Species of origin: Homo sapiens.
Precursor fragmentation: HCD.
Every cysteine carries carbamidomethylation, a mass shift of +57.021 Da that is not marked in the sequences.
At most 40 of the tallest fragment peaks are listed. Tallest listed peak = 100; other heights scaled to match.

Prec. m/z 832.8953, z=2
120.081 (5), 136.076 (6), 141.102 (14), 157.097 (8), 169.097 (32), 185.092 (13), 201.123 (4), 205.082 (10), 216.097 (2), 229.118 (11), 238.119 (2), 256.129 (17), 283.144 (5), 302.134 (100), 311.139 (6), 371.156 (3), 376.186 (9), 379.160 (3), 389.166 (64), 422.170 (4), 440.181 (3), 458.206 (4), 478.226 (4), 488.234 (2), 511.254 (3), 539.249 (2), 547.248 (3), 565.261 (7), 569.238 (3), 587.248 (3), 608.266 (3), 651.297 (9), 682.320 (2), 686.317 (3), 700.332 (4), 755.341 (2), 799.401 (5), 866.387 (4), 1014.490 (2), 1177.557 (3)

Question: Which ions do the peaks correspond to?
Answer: {"205.082": "y2 +AD", "302.134": "y3 +P", "389.166": "y4 +S", "488.234": "y5 +V", "651.297": "y6 +Y", "866.387": "y8 +SQ", "229.118": "b2 +VE", "376.186": "b3 +F", "539.249": "b4 +Y", "686.317": "b5 +F", "799.401": "b6 +L", "1014.490": "b8 +SQ", "1177.557": "b9 +Y", "371.156": "y4-H2O", "201.123": "a2", "511.254": "a4", "141.102": "internal PA-CO", "157.097": "internal SP-CO", "169.097": "internal PA", "185.092": "internal SP", "216.097": "internal SQ", "238.119": "internal SPA-H2O", "256.129": "internal SPA", "283.144": "internal FY-CO", "311.139": "internal FY", "379.160": "internal SQY", "422.170": "internal EFY-H2O", "440.181": "internal EFY", "458.206": "internal FYF", "478.226": "internal SQYV", "587.248": "internal EFYF", "120.081": "immonium F", "136.076": "immonium Y"}

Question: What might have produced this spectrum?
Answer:
* VEFYFLSQYVSPAD, probability 0.99